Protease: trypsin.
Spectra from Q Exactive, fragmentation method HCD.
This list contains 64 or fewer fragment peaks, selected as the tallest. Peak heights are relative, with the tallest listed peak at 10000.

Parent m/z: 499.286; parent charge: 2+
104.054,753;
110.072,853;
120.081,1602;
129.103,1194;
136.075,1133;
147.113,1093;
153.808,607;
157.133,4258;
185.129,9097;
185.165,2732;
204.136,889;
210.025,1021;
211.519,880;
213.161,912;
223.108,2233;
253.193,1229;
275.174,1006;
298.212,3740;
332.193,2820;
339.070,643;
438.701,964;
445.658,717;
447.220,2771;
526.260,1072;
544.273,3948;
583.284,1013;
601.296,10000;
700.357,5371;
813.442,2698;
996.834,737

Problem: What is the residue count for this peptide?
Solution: Residue count: 11.

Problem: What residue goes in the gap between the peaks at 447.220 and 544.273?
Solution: Delta = 97.053; match: proline (P) (residue mass 97.053).

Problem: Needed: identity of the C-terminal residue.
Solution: That is lysine (K).

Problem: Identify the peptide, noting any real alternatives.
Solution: LALVGPN(deam)GAGK
How sure: very strong

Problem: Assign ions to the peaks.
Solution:
  129.103 y1-H2O
  147.113 y1
  157.133 a2
  185.129 b2
  185.165 LV-CO internal
  204.136 y2
  213.161 LV internal
  275.174 y3
  298.212 b3
  332.193 y4
  447.220 y5
  544.273 y6
  601.296 y7
  700.357 y8
  813.442 y9

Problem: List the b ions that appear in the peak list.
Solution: b2 and b3.